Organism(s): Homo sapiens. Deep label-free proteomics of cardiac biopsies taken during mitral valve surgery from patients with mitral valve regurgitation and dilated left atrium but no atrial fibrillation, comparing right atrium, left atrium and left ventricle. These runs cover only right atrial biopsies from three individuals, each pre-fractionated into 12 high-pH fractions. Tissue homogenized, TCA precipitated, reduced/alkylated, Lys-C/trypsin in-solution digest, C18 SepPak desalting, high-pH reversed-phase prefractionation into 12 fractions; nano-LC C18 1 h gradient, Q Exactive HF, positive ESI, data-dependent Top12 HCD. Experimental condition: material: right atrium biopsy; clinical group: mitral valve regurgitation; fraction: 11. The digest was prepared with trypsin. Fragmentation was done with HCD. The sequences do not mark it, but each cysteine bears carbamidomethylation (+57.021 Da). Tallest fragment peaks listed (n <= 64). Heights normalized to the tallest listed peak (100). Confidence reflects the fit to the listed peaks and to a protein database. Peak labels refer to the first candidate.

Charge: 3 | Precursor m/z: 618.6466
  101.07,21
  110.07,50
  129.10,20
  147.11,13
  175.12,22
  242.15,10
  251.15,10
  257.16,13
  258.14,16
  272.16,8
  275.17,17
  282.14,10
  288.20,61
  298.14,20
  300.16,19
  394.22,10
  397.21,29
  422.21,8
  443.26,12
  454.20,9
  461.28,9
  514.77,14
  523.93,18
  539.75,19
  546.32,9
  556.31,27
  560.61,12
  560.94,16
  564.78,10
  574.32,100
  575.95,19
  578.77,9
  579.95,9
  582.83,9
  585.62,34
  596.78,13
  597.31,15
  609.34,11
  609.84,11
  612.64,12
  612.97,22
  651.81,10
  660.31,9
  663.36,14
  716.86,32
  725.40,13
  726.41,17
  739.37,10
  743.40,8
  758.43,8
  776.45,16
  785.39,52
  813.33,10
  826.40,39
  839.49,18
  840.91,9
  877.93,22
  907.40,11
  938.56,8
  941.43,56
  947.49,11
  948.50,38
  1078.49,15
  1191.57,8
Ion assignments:
m/z 147.11: y(1) +K
m/z 461.28: y(4) +RAS
m/z 739.37: y(6) +YD
m/z 826.40: y(7) +S
m/z 941.43: y(8) +D
m/z 1078.49: y(9) +H
m/z 539.75: y(9)²⁺
m/z 1191.57: y(10) +L
m/z 716.86: y(12)²⁺ +LQ
m/z 785.39: y(13)²⁺ +H
m/z 523.93: y(13)³⁺
m/z 877.93: y(15)²⁺ +GQ
m/z 585.62: y(15)³⁺
m/z 422.21: b(4)
m/z 663.36: b(6) +LQ
m/z 514.77: b(9)²⁺ +LHD
m/z 651.81: y(11)-NH3²⁺
m/z 840.91: y(14)-NH3²⁺
m/z 758.43: b(7)-H2O
m/z 129.10: a(2)
m/z 257.16: a(3)
m/z 394.22: a(4)
m/z 612.64: p-H2O³⁺
m/z 612.97: p-NH3³⁺
m/z 101.07: imm. Q
m/z 110.07: imm. H
Candidate: VGQHLQLHDSYDRASK - secure
Mods: none | Theoretical neutral mass: 1852.9180 Da | Bond coverage: 10 of 15 | Taxon: Homo sapiens | Measured neutral mass: 1852.918 Da